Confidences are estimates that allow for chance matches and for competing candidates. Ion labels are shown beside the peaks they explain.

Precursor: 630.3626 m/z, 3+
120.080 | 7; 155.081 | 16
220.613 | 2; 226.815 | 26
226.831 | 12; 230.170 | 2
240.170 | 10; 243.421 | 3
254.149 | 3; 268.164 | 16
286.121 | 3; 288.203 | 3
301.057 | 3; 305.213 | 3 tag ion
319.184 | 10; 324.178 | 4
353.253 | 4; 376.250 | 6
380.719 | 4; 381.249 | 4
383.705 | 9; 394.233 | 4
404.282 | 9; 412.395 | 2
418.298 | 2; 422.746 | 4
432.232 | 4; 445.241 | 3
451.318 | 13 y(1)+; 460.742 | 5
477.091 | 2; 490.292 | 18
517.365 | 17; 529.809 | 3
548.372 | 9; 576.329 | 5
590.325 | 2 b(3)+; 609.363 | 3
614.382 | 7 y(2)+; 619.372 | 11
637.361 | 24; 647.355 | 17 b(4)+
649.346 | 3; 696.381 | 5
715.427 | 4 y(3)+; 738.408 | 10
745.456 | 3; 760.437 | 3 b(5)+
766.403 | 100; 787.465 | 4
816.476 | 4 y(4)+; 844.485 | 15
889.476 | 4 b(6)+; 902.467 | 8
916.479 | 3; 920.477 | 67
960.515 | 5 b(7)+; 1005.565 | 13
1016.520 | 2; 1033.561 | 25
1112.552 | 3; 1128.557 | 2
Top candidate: (+304.21)-GPMGLEALTTYK(+304.21) (0.90)
Modifications: a TMTpro tag on the N-terminus and a TMTpro tag on K12
Calculated mass: 1888.0625 Da
Precursor mass error: +1.8 ppm
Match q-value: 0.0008

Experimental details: Cleavage enzyme: trypsin. Data were collected on Orbitrap Fusion Lumos.